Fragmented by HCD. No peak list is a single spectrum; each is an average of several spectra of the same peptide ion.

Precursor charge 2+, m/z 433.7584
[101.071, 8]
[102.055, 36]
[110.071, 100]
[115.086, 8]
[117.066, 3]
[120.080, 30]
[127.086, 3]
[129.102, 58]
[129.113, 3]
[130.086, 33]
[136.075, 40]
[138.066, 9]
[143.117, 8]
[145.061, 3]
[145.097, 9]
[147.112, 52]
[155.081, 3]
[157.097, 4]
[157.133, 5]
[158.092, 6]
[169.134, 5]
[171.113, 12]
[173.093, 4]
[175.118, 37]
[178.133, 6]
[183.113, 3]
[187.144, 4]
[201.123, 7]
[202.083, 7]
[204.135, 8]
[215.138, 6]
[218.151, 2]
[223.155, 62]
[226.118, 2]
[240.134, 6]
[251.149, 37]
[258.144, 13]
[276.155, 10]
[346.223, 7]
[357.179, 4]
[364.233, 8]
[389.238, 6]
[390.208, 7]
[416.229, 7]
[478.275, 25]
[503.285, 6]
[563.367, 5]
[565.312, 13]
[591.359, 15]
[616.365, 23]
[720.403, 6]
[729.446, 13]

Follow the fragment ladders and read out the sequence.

The neutral mass of the precursor (m/z 433.7584, 2+) is 865.502 Da.

We read the y series from the C-terminus, starting from water plus a proton (19.018):
y1 147.112: +128.094 = K
y2 276.155: +129.043 = E
y3 389.238: +113.083 = L/I
y4 503.285: +114.047 = N
y5 616.365: +113.080 = L/I
y6 729.446: +113.081 = L/I
From the last y ion to the intact peptide (MH+): 137.06 = H

b fragments, read from the N-terminus, starting with one proton (1.007):
b2 251.149: +250.142 = possibly H + L/I
b3 364.233: +113.084 = L/I
b4 478.275: +114.042 = N
b5 591.359: +113.084 = L/I
b6 720.403: +129.044 = E
How far from the last b ion to MH+ minus water? 128.10 = K

The peptide matched here is HIINLEK; its mass is calculated as 865.502 Da. The masses do not tell L from I, so that choice is not read from the ladders.

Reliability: confident
Peak identities: [(102.055, "Imm-E"), (110.071, "Imm-H"), (129.102, "y1-H2O"), (130.086, "y1-NH3"), (147.112, "y1"), (223.155, "a2"), (251.149, "b2"), (258.144, "y2-H2O"), (276.155, "y2"), (346.223, "b3-H2O"), (357.179, "internal NLE"), (364.233, "b3"), (389.238, "y3"), (478.275, "b4"), (503.285, "y4"), (563.367, "a5"), (591.359, "b5"), (616.365, "y5"), (720.403, "b6"), (729.446, "y6")]